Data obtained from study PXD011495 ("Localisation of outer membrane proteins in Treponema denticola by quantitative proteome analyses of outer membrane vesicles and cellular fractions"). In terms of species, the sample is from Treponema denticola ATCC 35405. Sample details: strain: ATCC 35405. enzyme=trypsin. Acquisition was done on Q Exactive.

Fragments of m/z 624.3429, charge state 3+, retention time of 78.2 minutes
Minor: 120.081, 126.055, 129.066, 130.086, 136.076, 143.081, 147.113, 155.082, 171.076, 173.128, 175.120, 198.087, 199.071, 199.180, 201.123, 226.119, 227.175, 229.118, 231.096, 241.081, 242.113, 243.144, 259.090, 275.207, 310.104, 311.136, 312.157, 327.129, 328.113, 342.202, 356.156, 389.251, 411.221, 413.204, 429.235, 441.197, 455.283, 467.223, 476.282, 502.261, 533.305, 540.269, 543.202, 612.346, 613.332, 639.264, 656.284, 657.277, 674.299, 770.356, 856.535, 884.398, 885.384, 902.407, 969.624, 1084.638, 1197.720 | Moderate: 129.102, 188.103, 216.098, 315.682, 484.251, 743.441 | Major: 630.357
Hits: {"NTEESLLDLLLPGSNKK": 0.99}
Molecular formula: C81H139N21O29
Calculated monoisotopic mass: 1870.0048 Da
Matched intensity: 78%
From protein: ATP-dependent protease ATPase subunit HslU (hslU, Q73NE3)
Neutral mass: 1870.007 Da
Residues whose order the peaks leave open: N1-T2, E3-L6
Peaks accounted for: 630.357 is y6, 129.102 is y1-18, 484.251 is int. PGSNK, 743.441 is y7, 315.682 is y6(2+), 188.103 is a2, 216.098 is b2, 342.202 is int. LLD, 201.123 is int. SL, 173.128 is int. SL-28, 356.156 is int. PGSN, 533.305 is y5, 229.118 is int. LD, 199.180 is int. LL-28, 199.071 is b2-17, 613.332 is y6-17, 1084.638 is y10, 612.346 is y6-18, 656.284 is b6-18, 147.113 is y1, 328.113 is b3-17, 227.175 is int. LL, 884.398 is b8-18, 130.086 is y1-17, 902.407 is b8, 429.235 is int. SLLD, 885.384 is b8-17, 275.207 is y2, 327.129 is b3-18, 231.096 is int. TE, 198.087 is b2-18, 476.282 is y4, 770.356 is b7-17, 657.277 is b6-17, 455.283 is int. LLDL, 389.251 is y3, 243.144 is int. NK, 242.113 is int. PGS, 674.299 is b6, 1197.720 is y11, 155.082 is int. PG, 543.202 is b5-18